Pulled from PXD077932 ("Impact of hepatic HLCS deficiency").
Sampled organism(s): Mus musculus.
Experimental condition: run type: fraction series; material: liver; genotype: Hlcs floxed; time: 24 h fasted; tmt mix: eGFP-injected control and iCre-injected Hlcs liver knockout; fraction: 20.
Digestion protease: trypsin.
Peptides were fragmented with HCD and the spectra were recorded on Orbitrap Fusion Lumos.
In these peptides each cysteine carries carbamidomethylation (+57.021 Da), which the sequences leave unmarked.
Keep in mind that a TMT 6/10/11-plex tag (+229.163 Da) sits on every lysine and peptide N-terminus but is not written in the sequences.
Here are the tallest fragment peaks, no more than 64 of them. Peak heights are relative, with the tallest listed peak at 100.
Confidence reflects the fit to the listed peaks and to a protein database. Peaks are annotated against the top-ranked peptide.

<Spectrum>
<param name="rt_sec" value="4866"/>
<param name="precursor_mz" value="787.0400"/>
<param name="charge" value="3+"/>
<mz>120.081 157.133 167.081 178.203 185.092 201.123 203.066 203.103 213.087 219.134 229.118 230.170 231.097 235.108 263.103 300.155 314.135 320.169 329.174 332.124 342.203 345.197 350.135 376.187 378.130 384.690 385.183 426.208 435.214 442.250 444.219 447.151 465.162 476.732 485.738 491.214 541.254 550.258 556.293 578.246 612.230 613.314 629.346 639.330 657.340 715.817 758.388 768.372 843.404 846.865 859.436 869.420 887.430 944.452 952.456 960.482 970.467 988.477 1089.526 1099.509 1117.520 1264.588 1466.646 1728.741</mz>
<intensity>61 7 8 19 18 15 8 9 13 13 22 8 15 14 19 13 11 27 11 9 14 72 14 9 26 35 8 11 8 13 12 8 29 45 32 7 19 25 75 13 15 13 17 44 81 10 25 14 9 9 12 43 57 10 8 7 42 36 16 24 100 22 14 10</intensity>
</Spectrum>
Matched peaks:
* 219.134 = y2 +LS
* 345.197 = b1 +D
* 442.250 = b2 +P
* 556.293 = b3 +N
* 657.340 = b4 +T
* 887.430 = b6 +ET
* 988.477 = b7 +T
* 1117.520 = b8 +E
* 1264.588 = b9 +F
* 1466.646 = b11 +SD
* 1728.741 = b13 +FD
* 201.123 = y2-H2O
* 639.330 = b4-H2O
* 768.372 = b5-H2O
* 869.420 = b6-H2O
* 970.467 = b7-H2O
* 1099.509 = b8-H2O
* 629.346 = a4
* 859.436 = a6
* 960.482 = a7
* 1089.526 = a8
* 185.092 = internal TT-H2O
* 203.066 = internal SD
* 203.103 = internal TT
* 213.087 = internal TE-H2O
* 229.118 = internal DL
* 231.097 = internal TE
* 235.108 = internal FS
* 263.103 = internal DF
* 300.155 = internal LDA
* 332.124 = internal FSD-H2O
* 342.203 = internal DLL
* 350.135 = internal FSD
* 376.187 = internal FDL
* 378.130 = internal DFD
* 465.162 = internal SDFD
* 491.214 = internal DFDL
* 120.081 = imm. F
* 230.170 = whole tag
Putative peptide: DPNTETTEFSDFDLLDALS
Certainty: 0.99
Share of listed intensity explained: 72%; Bonds covered: 11 of 18; Taxon: Mus musculus; Observed mass: 2358.098 Da; Residues whose order the peaks leave open: E5-T6, S10-D11, F12-D13, L14-A17, L18-S19